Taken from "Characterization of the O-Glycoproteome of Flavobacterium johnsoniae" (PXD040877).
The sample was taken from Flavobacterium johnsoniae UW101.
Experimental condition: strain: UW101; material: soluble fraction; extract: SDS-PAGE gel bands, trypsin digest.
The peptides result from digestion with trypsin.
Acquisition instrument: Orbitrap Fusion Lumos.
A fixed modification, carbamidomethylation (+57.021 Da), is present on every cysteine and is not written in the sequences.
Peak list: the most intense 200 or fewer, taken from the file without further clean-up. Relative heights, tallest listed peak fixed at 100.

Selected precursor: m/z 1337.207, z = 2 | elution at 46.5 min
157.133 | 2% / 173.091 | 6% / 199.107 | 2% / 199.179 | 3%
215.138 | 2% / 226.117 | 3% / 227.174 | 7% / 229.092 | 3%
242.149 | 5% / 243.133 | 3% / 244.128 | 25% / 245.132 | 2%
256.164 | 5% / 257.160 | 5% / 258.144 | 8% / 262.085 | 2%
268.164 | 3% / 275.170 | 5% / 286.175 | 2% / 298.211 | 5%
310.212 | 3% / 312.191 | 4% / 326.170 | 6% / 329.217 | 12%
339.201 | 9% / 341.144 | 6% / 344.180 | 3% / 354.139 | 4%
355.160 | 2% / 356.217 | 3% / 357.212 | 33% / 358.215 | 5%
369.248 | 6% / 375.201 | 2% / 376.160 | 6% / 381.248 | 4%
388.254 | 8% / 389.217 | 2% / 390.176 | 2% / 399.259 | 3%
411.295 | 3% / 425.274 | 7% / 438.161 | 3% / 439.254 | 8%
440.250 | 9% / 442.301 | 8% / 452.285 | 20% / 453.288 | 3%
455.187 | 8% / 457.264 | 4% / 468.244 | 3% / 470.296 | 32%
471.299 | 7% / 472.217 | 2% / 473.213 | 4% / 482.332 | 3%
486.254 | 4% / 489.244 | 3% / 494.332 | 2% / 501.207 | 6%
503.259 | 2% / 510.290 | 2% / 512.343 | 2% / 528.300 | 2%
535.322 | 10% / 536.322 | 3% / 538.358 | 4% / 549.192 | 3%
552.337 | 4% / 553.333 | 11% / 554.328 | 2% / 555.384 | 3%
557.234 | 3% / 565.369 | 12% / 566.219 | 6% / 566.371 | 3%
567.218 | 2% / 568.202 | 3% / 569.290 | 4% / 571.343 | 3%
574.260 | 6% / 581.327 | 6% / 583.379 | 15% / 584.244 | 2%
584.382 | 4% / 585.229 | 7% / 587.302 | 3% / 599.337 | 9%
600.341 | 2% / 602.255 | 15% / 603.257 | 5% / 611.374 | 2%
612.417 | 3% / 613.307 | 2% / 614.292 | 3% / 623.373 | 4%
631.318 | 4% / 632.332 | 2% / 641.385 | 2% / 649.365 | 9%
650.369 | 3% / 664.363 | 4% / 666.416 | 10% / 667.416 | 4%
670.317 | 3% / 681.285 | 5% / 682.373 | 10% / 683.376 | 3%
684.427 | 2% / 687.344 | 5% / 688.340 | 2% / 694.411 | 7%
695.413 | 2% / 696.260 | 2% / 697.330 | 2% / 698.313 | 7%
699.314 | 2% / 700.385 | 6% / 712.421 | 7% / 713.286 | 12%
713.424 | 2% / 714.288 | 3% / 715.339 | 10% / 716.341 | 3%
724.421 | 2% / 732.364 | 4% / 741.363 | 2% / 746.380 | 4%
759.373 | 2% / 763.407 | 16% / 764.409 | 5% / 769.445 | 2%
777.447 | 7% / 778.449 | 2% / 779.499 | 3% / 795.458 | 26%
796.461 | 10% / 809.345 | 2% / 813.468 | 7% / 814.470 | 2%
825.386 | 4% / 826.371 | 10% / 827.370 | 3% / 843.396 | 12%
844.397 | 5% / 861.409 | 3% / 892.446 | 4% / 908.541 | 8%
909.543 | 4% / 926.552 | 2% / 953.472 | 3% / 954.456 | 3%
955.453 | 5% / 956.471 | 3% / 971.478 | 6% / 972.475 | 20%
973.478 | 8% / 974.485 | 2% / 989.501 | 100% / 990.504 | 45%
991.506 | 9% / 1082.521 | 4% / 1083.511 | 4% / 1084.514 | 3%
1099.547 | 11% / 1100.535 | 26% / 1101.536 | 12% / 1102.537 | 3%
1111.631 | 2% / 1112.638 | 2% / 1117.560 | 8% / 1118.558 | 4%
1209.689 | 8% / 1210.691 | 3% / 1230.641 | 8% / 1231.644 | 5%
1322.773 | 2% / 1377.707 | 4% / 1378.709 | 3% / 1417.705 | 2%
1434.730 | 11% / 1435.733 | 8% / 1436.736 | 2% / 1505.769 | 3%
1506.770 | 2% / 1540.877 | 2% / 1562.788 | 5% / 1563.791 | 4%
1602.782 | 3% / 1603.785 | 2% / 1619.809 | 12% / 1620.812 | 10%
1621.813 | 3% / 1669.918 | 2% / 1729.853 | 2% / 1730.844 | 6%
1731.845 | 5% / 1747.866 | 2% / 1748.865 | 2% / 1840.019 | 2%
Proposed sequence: TAAILLETIQGGAGFIQPENNFLQK (0.99)
Mods: none; Monoisotopic mass: 2672.4174 Da; Bonds covered: 22 of 24; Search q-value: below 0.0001; Protein's organism: Flavobacterium johnsoniae; Precursor neutral mass: 2672.399 Da; Residues whose order the peaks leave open: T1-A2, Q24-K25
Peaks accounted for:
173.091	b2
199.179	int. IL-CO
215.138	int. TI
226.117	b3-H2O
227.174	int. IL
229.092	int. NN
242.149	int. IQ
243.133	int. LE
244.128	b3
245.132	b3 isotope
256.164	int. AAI
257.160	y2-H2O
258.144	y2-NH3
275.170	y2
298.211	int. AIL
326.170	int. LET-H2O
329.217	a4
339.201	b4-H2O
341.144	int. PEN
344.180	int. LET
355.160	int. QPE
356.217	int. LLE
357.212	b4
358.215	b4 isotope
369.248	int. AAIL
375.201	int. NFL
376.160	int. NNF
388.254	y3
389.217	int. FIQ
411.295	int. AILL
442.301	a5
452.285	b5-H2O
453.288	b5-H2O isotope
455.187	int. PENN
457.264	int. LLET
468.244	int. IQPE
470.296	b5
471.299	b5 isotope
489.244	int. NNFL
503.259	int. NFLQ
535.322	y4
536.322	y4 isotope
555.384	a6
565.369	b6-H2O
566.371	b6-H2O isotope
583.379	b6
584.382	b6 isotope
602.255	int. PENNF
603.257	int. PENNF isotope
632.332	y5-NH3
649.365	y5
650.369	y5 isotope
684.427	a7
694.411	b7-H2O
695.413	b7-H2O isotope
712.421	b7
713.424	b7 isotope
715.339	int. PENNFL
716.341	int. PENNFL isotope
746.380	y6-NH3
763.407	y6
764.409	y6 isotope
795.458	b8-H2O
796.461	b8-H2O isotope
813.468	b8
814.470	b8 isotope
892.446	y7
908.541	b9-H2O
909.543	b9-H2O isotope
926.552	b9
972.475	y8-NH3
973.478	y8-NH3 isotope
974.485	y8-NH3 2nd isotope
989.501	y8
990.504	y8 isotope
991.506	y8 2nd isotope
1099.547	y9-H2O
1100.535	y9-NH3
1101.536	y9-NH3 isotope
1102.537	y9-NH3 2nd isotope
1111.631	b11
1117.560	y9
1118.558	y9 isotope
1230.641	y10
1231.644	y10 isotope
1377.707	y11
1378.709	y11 isotope
1417.705	y12-NH3
1434.730	y12
1435.733	y12 isotope
1436.736	y12 2nd isotope
1505.769	y13
1506.770	y13 isotope
1562.788	y14
1563.791	y14 isotope
1602.782	y15-NH3
1603.785	y15-NH3 isotope
1619.809	y15
1620.812	y15 isotope
1621.813	y15 2nd isotope
1729.853	y16-H2O
1730.844	y16-NH3
1731.845	y16-NH3 isotope
1747.866	y16
1748.865	y16 isotope
Probable co-eluting peptide: GGM(+15.99)IVDVFGIEAFLPGSQIDVKPIR, 2+, precursor 1337.71. Ions: b3 262.085, y5 612.417, y10 1112.638, y11 1209.689, y12 1322.773, y14 1540.877, y15 1669.918, y17 1840.019